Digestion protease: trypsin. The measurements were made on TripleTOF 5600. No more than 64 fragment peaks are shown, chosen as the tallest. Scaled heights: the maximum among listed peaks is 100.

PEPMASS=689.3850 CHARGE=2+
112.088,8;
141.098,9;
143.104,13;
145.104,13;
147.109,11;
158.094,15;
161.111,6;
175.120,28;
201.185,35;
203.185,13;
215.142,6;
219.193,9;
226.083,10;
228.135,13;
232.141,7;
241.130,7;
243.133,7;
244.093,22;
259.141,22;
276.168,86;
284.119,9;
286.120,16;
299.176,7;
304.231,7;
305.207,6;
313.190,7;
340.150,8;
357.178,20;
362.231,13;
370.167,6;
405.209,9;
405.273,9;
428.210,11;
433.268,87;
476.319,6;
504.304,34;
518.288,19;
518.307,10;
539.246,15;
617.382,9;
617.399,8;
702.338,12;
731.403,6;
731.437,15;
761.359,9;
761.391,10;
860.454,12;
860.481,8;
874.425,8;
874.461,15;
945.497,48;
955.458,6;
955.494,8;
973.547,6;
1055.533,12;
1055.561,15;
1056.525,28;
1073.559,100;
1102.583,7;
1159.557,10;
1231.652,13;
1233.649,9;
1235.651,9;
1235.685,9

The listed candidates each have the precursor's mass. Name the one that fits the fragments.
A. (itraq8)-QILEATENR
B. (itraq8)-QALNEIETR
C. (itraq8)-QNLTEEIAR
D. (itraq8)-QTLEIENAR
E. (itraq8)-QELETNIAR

Answer: B ((itraq8)-QALNEIETR).

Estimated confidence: very strong
Marked peaks: 158.094 = y1-NH3; 175.120 = y1; 226.083 = int. NE-H2O; 228.135 = int. LN; 243.133 = int. EI; 244.093 = int. NE; 259.141 = y2-NH3; 276.168 = y2; 357.178 = int. LNE; 405.209 = y3; 405.273 = a1; 428.210 = int. ALNE; 433.268 = b1; 476.319 = a2; 504.304 = b2; 518.288 = y4; 617.399 = b3; 731.437 = b4; 761.391 = y6; 860.481 = b5; 874.461 = y7; 945.497 = y8; 973.547 = b6; 1102.583 = b7